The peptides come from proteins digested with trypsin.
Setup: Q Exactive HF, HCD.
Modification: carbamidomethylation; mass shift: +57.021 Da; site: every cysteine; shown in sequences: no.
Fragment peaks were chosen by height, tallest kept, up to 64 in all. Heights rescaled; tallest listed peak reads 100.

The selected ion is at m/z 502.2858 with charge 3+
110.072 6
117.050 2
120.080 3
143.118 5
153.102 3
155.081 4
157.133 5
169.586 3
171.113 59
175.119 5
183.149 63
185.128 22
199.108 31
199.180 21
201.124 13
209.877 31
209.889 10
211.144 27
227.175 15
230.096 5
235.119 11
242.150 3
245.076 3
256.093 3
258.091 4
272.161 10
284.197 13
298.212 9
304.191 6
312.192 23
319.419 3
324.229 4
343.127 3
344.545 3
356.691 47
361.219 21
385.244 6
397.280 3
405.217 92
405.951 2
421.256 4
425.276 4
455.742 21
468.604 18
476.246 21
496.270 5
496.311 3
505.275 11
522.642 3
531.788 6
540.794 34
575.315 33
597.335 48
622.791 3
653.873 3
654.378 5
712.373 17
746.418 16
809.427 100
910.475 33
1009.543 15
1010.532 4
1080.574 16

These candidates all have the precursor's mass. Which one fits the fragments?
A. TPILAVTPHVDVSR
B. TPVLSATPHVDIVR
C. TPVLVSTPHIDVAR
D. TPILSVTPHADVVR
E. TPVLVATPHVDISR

Pick A, TPILAVTPHVDVSR.

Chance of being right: 0.99
Peak assignments: y1 +R at 175.12, y3 +VS at 361.22, y4 +D at 476.25, y5 +V at 575.32, y6 +H at 712.37, y6^2 at 356.69, y7 +P at 809.43, y7^2 at 405.22, y8 +T at 910.48, y8^2 at 455.74, y9 +V at 1009.54, y9^2 at 505.28, y10 +A at 1080.57, y10^2 at 540.79, y11^2 +L at 597.34, y12^2 +I at 653.87, y13^3 +P at 468.60, b2 +TP at 199.11, b3 +I at 312.19, b4 +L at 425.28, b5 +A at 496.31, y9-18^2 at 496.27, y10-18^2 at 531.79, a2 at 171.11, a3 at 284.20, a4 at 397.28, int. LA-28 at 157.13, int. PI-28 at 183.15, int. LA at 185.13, int. IL-28 at 199.18, int. VT at 201.12, int. PI at 211.14, int. IL at 227.18, int. PH at 235.12, int. AVT at 272.16, int. ILA at 298.21, int. PIL at 324.23, int. LAVT at 385.24, immonium H at 110.07, y12^2 iso1 at 654.38